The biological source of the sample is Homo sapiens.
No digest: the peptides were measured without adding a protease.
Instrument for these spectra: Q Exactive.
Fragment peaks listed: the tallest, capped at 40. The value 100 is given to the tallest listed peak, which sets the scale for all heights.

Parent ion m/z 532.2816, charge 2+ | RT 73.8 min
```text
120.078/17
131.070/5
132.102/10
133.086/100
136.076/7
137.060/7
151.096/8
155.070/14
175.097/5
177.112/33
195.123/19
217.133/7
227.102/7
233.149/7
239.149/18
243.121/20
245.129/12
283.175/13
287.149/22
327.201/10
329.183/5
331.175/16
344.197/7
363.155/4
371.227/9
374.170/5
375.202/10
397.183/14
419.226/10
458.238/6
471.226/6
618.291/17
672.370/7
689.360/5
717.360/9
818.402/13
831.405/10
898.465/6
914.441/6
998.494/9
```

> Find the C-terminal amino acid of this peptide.
Leucine or isoleucine, symbol L/I.

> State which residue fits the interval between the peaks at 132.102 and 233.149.
Gap of 101.047 observed, consistent with residue mass 101.048 for threonine (T).

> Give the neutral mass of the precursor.
Computed: 1062.549 Da. Method: (m/z − 1.00728) × 2.

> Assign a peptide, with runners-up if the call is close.
  FPEPFVNTL (0.99)

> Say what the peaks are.
132.102 = y1, 217.133 = a2, 233.149 = y2, 245.129 = b2, 329.183 = y3-18, 344.197 = int(PFV), 374.170 = b3, 458.238 = int(PFVN), 471.226 = b4, 618.291 = b5, 672.370 = y6-18, 717.360 = b6, 831.405 = b7, 898.465 = y8-18, 914.441 = b8-18

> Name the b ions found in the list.
b2, b3, b4, b5, b6 and b7.

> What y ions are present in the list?
y1 and y2.

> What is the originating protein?
Eomesodermin homolog (EOMES, O95936), residues 476 to 484.